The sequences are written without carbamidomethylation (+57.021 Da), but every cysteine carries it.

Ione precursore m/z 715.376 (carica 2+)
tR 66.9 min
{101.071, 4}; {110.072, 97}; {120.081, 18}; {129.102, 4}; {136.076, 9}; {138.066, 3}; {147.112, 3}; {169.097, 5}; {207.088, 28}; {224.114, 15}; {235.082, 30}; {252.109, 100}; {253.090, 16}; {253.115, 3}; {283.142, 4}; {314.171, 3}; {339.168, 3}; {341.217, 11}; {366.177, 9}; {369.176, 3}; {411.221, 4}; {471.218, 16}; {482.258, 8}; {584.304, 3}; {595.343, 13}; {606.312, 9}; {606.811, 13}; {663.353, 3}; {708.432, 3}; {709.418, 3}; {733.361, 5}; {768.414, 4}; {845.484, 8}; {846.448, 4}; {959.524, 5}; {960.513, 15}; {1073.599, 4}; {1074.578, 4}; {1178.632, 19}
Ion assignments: {"H immonium": 110.072, "internal PA": 169.097, "a2": 224.114, "b2-17": 235.082, "b2": 252.109, "internal HD": 253.090, "internal AIE": 314.171, "internal LHD": 366.177, "internal PAIE": 411.221, "y4": 471.218, "internal PAIEA": 482.258, "y5": 584.304, "internal PAIEAL": 595.343, "b11^2+": 606.312, "b11^2+ iso1": 606.811, "b7": 733.361, "y7": 768.414, "b8": 846.448, "b9": 959.524, "y11": 1178.632}
Best match: HNPAIEALLHDLS [99%]
PTMs: none
Elemental formula: C63H100N18O20
Calculated monoisotopic mass: 1428.7361 Da
Explained intensity: 74%
Cleavages seen: 6 of 12
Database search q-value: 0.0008
Observed mass: 1428.737 Da
Peptide ends: one end was not made by the enzyme

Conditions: The sample originates from Homo sapiens. The sample: strain: HepG2; material: cells; genotype: FLAG-tagged Fam20C overexpression; extract: anti-FLAG immunoprecipitation, in-gel digest. Enzyme: trypsin. The measurements used Q Exactive as the mass spectrometer and HCD for fragmentation.